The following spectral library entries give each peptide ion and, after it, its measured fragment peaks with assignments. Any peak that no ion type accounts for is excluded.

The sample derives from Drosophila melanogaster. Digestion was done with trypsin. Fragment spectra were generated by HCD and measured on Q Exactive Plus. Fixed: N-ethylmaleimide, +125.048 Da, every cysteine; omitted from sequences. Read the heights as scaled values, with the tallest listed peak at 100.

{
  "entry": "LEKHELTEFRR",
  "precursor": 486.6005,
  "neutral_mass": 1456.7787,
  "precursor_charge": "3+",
  "m_z": [102.055, 110.072, 112.087, 120.081, 175.119, 215.139, 239.648, 240.135, 243.134, 258.145, 267.109, 363.193, 405.892, 411.235, 448.906, 466.752, 475.757, 478.290, 480.597, 480.927, 490.277, 535.283, 535.775, 544.286, 590.305, 599.329, 599.821, 607.331, 608.334, 637.332, 663.850, 672.855, 691.351, 708.381, 933.480, 980.504],
  "relInt": [4, 9, 3, 2, 18, 32, 24, 9, 12, 2, 4, 13, 27, 11, 13, 2, 25, 2, 6, 11, 5, 4, 5, 100, 2, 2, 4, 2, 86, 2, 6, 39, 2, 2, 2, 2],
  "label": ["E immonium", "H immonium", "R-NH3 immonium", "F immonium", "y1", "a2", "y3^2", "int. EK-H2O", "b2", "int. EK", "int. HE", "y8^3", "y9^3", "y6^2", "y10^3", "y7-H2O^2", "y7^2", "y3", "prec-H2O^3", "prec-NH3^3", "b4-H2O", "y8-H2O^2", "y8-NH3^2", "y8^2", "y4-NH3", "y9-H2O^2", "y9-NH3^2", "y4", "y9^2", "b5", "y10-H2O^2", "y10^2", "y5-NH3", "y5", "y7-NH3", "b8"]
}
Estimated confidence: near certain

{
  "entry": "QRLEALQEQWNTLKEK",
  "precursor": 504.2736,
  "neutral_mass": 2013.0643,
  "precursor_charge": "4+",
  "m_z": [147.113, 157.134, 159.092, 185.129, 240.098, 258.108, 258.145, 276.156, 299.669, 404.250, 510.267, 514.781, 515.272, 527.293, 570.338, 579.302, 581.305, 588.307, 598.331, 618.383, 643.331, 643.824, 652.338, 694.387, 711.418, 732.429, 918.503],
  "relInt": [10, 20, 22, 7, 8, 9, 11, 7, 10, 7, 9, 7, 13, 32, 7, 20, 18, 8, 100, 14, 22, 43, 12, 7, 26, 22, 22],
  "label": ["y1", "int. AL-CO", "W immonium", "int. AL", "int. QE-H2O", "int. QE", "y2-H2O", "y2", "b5^2", "y3", "b4-NH3", "y8-H2O^2", "y8-NH3^2", "b4", "a5", "y9-H2O^2", "b5-NH3", "y9^2", "b5", "y5", "y10-H2O^2", "y10-NH3^2", "y10^2", "b6-NH3", "b6", "y6", "y7"]
}
Estimated confidence: near certain

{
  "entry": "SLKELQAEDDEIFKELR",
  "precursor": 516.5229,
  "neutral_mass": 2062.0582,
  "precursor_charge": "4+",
  "m_z": [173.129, 175.119, 201.124, 288.203, 346.708, 360.104, 417.246, 458.261, 467.772, 499.287, 525.285, 545.343, 571.343, 582.799, 621.654, 638.316, 647.320, 682.839, 692.409, 738.357, 805.493, 1164.591],
  "relInt": [100, 48, 23, 61, 14, 15, 28, 34, 15, 11, 25, 26, 26, 65, 47, 32, 37, 67, 64, 16, 22, 13],
  "label": ["a2", "y1", "b2", "y2", "y5^2", "int. EDD", "y3", "b4", "y7^2", "int. KELQ", "y8^2", "y4", "b5", "y9^2", "y15^3", "y10-H2O^2", "y10^2", "y11^2", "y5", "y12-NH3^2", "y6", "y9"]
}
Estimated confidence: near certain

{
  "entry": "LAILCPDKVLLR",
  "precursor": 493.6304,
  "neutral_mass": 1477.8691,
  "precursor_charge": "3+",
  "m_z": [157.134, 158.093, 175.119, 185.129, 199.181, 213.087, 227.176, 288.204, 298.213, 314.154, 314.729, 326.117, 341.182, 342.148, 401.287, 420.769, 432.256, 441.144, 455.233, 500.357, 525.791, 526.283, 534.798, 591.340, 628.450, 647.882, 683.400, 743.477, 823.508, 840.531, 1068.589, 1181.672],
  "relInt": [97, 3, 21, 71, 31, 3, 25, 4, 13, 23, 3, 5, 7, 13, 7, 48, 19, 5, 5, 13, 4, 4, 96, 51, 20, 69, 60, 9, 4, 100, 38, 14],
  "label": ["a2", "y1-NH3", "y1", "b2", "int. IL-CO", "int. PD", "int. IL", "y2", "b3", "int. LC-CO", "y5^2", "int. CP", "int. PDK", "int. LC", "y3", "y7^2", "y10^3", "int. CPD", "int. ILC", "y4", "y8-H2O^2", "y8-NH3^2", "y8^2", "y9^2", "y5", "y10^2", "y11^2", "y6", "y7-NH3", "y7", "y8", "y9"]
}
Estimated confidence: near certain